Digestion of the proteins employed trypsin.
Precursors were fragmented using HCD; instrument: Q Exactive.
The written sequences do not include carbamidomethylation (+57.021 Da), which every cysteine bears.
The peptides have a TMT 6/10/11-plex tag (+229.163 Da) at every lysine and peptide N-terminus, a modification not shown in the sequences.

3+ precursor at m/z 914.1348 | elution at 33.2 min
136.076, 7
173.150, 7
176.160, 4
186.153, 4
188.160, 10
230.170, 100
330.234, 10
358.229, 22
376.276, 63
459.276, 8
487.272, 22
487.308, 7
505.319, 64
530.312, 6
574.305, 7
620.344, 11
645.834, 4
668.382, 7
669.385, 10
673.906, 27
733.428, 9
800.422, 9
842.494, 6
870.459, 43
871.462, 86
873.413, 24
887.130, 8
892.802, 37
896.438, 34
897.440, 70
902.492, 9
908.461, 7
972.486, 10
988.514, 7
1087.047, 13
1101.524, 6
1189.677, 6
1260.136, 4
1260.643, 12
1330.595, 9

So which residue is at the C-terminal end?
The residue is lysine (K).

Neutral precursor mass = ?
A neutral mass of 2739.383 Da follows from (m/z − 1.00728) × 3.

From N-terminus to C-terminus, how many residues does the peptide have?
The peptide is 17 residues long.

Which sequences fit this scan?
{"QESTM(ox)DVENDKQQLDEK": "high, 99%"}

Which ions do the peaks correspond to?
{"intact tag": 230.170, "y2": 505.319, "y1": 376.276, "prec-CH4SO^3+": 892.802, "y7^2+": 673.906, "b6-CH4SO": 873.413, "b2": 487.272, "b1": 358.229, "y3": 620.344, "b7-CH4SO": 972.486, "a1": 330.234, "b10-CH4SO": 1330.595, "y4": 733.428, "y11^2+": 902.492, "a2": 459.276, "y2-H2O": 487.308, "b3": 574.305, "prec-NH3^3+": 908.461, "b8-CH4SO": 1101.524}

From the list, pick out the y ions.
y1, y2, y3, y4, y7 and y11.

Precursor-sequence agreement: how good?
That is an error of -0.6 ppm, since the calculated m/z is 914.1353.

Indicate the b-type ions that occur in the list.
b1, b2 and b3.